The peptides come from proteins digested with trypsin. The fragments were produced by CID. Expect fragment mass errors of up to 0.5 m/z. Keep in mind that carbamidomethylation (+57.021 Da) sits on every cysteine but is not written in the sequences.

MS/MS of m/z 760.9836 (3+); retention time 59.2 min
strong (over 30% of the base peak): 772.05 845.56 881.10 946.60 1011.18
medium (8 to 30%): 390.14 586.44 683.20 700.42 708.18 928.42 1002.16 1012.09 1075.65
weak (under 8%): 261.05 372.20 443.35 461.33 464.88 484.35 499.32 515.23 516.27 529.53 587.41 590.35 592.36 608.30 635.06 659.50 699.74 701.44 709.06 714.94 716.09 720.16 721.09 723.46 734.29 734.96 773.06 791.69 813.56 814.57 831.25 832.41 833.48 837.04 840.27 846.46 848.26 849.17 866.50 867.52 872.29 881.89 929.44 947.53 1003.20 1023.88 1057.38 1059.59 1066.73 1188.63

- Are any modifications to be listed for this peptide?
  No, nothing to report.

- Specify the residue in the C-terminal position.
  R (arginine).

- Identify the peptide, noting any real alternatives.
  MEEMAFPQEEMPNFEEHR
Match confidence: 99%
Competing matches: none in contention

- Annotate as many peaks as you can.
  - 261.05: b2
- 372.20: b3-18
- 390.14: b3
- 592.36: b5
- 659.50: y10^2
- 700.42: y5-17
- 701.44: y5-17 13C
- 723.46: y11^2
- 772.05: y12^2
- 831.25: y6
- 845.56: y13^2
- 881.10: y14^2
- 928.42: y7
- 929.44: y7 13C
- 946.60: y15^2
- 1002.16: y16-18^2
- 1011.18: y16^2
- 1059.59: y8
- 1075.65: y17^2
- 1188.63: y9

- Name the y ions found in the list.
  y6, y7, y8, y9, y10, y11, y12, y13, y14, y15, y16 and y17.

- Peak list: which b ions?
  b2, b3 and b5.